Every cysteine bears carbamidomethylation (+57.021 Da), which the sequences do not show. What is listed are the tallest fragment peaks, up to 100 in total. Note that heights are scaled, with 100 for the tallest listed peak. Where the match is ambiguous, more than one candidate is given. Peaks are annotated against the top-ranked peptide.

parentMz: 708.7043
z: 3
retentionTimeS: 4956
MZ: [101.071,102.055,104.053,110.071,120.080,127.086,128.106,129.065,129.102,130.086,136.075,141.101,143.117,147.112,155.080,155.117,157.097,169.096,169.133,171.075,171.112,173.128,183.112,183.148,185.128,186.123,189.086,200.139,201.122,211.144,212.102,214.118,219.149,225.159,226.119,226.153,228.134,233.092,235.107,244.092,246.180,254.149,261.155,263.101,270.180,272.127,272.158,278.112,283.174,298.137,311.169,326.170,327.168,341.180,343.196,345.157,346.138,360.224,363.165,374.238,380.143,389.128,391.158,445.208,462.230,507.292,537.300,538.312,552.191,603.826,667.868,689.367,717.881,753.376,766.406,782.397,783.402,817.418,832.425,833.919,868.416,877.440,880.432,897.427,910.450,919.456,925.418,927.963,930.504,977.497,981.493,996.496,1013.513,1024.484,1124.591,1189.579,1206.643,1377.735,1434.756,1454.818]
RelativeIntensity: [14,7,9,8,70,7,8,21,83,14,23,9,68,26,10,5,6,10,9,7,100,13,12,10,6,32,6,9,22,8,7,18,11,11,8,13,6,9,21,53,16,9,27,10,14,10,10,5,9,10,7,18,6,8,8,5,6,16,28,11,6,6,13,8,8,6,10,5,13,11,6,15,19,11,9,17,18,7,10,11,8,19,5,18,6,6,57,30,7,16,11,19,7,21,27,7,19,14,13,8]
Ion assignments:
- immonium M, 104.05
- immonium F, 120.08
- int GP-28, 127.09
- y1-18, 129.10
- y1-17, 130.09
- a2, 143.12
- y1, 147.11
- int GP, 155.08
- int GV, 157.10
- int TS-18, 171.08
- b2, 171.11
- int VT-28, 173.13
- int VT-18, 183.11
- int NV-28, 186.12
- int TS, 189.09
- int VT, 201.12
- int GPG, 212.10
- int NV, 214.12
- y2, 246.18
- y4^2+, 254.15
- b3, 270.18
- int AVT, 272.16
- int GPGV, 311.17
- y3-17, 343.20
- int TFN-18, 345.16
- y3, 360.22
- int TFN, 363.17
- int TFNV, 462.23
- y4, 507.29
- y13^2+, 689.37
- y14^2+, 717.88
- y7, 782.40
- y15^2+, 783.40
- y16^2+, 833.92
- y17^2+, 877.44
- y8, 897.43
- y18-17^2+, 919.46
- y18^2+, 927.96
- y19^2+, 977.50
- y9, 996.50
- y10, 1124.59
- y11-17, 1206.64
- y13, 1377.74
- y14, 1434.76
Best candidate: VAVTSTMGPGVKVDSSTFNVK [99%]
Mods: none
Molecular formula: C92H154N24O31S
Monoisotopic mass: 2123.0933 Da
Bonds covered: 15 of 20
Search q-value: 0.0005
From protein: Large ribosomal subunit protein uL1 (rplA, Q06797)
Observed mass: 2123.091 Da

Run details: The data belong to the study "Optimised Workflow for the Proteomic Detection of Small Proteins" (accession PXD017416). Organism(s): Bacillus subtilis subsp. subtilis str. 168. Sample conditions: strain: 168 trp+; material: cells (intracellular proteins); extract: Lys-C digest; method: Q Exactive, HCD. MS2 fragmentation method: HCD.